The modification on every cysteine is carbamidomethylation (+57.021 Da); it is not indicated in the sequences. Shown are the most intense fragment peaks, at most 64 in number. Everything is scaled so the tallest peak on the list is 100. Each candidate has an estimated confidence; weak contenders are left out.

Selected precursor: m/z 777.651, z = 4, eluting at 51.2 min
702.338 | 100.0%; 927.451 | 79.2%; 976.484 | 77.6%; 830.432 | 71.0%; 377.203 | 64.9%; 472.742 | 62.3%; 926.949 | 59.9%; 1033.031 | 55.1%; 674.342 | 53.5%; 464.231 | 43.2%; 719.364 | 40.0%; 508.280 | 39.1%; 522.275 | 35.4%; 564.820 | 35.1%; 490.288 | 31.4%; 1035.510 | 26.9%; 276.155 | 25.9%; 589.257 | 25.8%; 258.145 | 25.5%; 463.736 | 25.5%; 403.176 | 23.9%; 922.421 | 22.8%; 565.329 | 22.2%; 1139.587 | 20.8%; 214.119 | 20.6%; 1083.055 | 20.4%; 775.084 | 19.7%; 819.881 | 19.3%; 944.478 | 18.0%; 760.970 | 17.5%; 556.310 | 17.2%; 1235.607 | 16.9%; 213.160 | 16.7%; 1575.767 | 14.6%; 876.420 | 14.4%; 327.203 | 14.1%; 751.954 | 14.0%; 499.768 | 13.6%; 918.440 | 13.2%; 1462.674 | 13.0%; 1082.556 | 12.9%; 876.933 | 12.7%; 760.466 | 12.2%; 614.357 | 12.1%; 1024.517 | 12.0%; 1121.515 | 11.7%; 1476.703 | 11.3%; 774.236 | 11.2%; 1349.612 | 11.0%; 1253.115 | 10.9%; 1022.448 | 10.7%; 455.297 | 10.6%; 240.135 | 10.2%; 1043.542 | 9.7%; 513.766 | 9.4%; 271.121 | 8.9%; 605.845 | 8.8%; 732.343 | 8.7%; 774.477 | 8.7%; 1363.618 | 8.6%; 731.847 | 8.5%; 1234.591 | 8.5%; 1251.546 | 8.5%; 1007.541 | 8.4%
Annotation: 276.155 y2, 377.203 y3, 490.288 y4, 819.881 y13^2, 876.420 y14^2, 926.949 y15^2, 976.484 y16^2, 1033.031 y17^2, 1082.556 y18^2, 1139.587 y19^2, 403.176 b3, 589.257 b4, 702.338 b5, 830.432 b6, 944.478 b7, 472.742 b7^2, 1043.542 b8, 522.275 b8^2, 1253.115 b20^2, 258.145 y2-H2O, 918.440 y15-NH3^2, 1024.517 y17-NH3^2, 271.121 b2-NH3, 927.451 b7-NH3, 463.736 b7-H2O^2, 464.231 b7-NH3^2, 513.766 b8-NH3^2, 674.342 a5, 213.160 int(VL), 214.119 int(NV), 327.203 int(NVL), 455.297 int(LKNV), 1083.055 y18^2 13C
Peptide call: MRDWLKNVLVTLYERDEDNNLLTEK
Confidence: firm
Calculated mass: 3106.5757 Da | Cleavages seen: 14 of 24 | From protein: SPARC (SPARC, P09486) | Organism: Homo sapiens | Residues the ladder does not order: M1-D3, Y13-N20, E24-K25

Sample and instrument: Taxon: Homo sapiens. The study tests a serum- and albumin-free culture approach for adipose-derived stem cells (ASCs) and uses it to assess how hypoxia changes the ASC proteome. ASCs from three donors were preconditioned for 24 h at 20 % or 1 % oxygen. Conditioned medium was split into a secretome (>30 kDa) and a peptidome (3–30 kDa) fraction, cell lysates gave the proteome, and each was measured in four biological replicates by label-free LC-MS/MS. The sample: strain: primary adipose-derived stem cells; medium: StemPro E8 serum- and albumin-free medium; time: 24 h preconditioning; method: nanoUPLC C18 reversed phase, Q Exactive Plus, positive mode, label-free. Digestion enzyme: trypsin. Fragmentation: HCD.